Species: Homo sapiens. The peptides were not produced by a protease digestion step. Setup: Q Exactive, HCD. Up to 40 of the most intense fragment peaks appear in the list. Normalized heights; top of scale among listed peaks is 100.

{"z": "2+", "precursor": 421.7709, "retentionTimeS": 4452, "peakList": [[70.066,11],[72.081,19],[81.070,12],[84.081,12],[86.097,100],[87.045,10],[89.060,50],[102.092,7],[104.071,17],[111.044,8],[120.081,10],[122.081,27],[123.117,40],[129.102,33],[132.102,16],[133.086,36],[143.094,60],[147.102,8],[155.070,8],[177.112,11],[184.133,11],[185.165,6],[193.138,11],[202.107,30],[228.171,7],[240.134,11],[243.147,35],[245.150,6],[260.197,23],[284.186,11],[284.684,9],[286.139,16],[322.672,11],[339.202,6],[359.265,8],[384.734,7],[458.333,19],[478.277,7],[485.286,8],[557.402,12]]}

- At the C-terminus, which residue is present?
  L/I = leucine or isoleucine.

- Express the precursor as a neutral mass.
  With 1.00728 as the proton mass, (m/z − 1.00728) × 2 = 841.527 Da.

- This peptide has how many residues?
  8 residues in total.

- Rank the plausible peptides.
  GDLVVVKL
Confidence: near certain

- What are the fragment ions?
  - y1, 132.102
- y2, 260.197
- y3, 359.265
- y4, 458.333
- y5, 557.402
- b3, 286.139
- immonium V, 72.081
- immonium K-NH3, 84.081
- immonium L/I, 86.097

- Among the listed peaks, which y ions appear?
  y1, y2, y3, y4 and y5.

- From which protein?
  DIS3-like exonuclease 2 (DIS3L2, Q8IYB7), residues 108 to 115.

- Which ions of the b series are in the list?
  b3.